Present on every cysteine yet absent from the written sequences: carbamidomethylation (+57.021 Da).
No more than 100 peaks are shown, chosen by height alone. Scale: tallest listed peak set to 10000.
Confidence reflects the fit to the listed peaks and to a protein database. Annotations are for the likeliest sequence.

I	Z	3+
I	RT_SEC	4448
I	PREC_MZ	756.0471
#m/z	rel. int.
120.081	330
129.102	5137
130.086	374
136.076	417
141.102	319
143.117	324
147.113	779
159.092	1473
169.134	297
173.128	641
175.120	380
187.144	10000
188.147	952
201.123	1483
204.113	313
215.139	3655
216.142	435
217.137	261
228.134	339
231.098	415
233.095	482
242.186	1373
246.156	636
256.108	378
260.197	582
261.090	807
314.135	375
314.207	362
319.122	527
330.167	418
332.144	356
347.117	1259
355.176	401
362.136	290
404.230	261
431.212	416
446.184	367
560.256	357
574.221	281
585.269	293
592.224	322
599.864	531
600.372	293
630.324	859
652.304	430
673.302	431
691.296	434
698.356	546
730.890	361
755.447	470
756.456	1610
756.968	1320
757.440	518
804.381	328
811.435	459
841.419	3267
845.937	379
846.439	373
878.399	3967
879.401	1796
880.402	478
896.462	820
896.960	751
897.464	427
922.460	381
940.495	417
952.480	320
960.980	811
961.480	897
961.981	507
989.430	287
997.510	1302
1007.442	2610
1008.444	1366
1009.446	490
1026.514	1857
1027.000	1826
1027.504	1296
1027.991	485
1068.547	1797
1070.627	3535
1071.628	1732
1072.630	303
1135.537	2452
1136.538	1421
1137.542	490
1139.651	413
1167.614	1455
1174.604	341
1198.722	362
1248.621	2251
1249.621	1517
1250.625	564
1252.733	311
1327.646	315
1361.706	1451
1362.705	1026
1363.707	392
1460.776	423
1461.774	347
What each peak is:
mz,ion
187.144,a2
878.399,y7
215.139,b2
1007.442,y8
1135.537,y9
1248.621,y10
879.401,y7 13C
1249.621,y10 13C
1361.706,y11
1136.538,y9 13C
242.186,int(LK)
1008.444,y8 13C
1362.705,y11 13C
188.147,a2 13C
961.480,y16^2+ 13C
896.462,y15^2+
960.980,y16^2+
261.090,int(ME)
896.960,y15^2+ 13C
246.156,y2
1250.625,y10 13C2
961.981,y16^2+ 13C2
1009.446,y8 13C2
1137.542,y9 13C2
233.095,int(ME-28)
880.402,y7 13C2
216.142,b2 13C
652.304,y5
897.464,y15^2+ 13C2
1460.776,y12
330.167,int(TEV)
136.076,Imm-Y
431.212,int(TTEV)
231.098,int(ET)
1363.707,y11 13C2
175.120,y1
845.937,y14^2+
314.135,int(ETT-18)
846.439,y14^2+ 13C
730.890,y12^2+
332.144,int(ETT)
1461.774,y12 13C
362.136,int(MET)
989.430,y8-18
Best match: TLMETTEVILKEPENYEAR
Assignment confidence: toss-up
Competing matches: TLMETTEVLLKEPENYEAR [toss-up]

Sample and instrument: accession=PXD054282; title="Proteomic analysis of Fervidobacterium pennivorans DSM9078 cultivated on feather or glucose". The analysed material came from Fervidobacterium pennivorans DSM 9078. Conditions of this sample: strain: DSM 9078; genome: CP003260. The sample was digested using trypsin. The mass spectrometer used for acquisition was Orbitrap Exploris 480.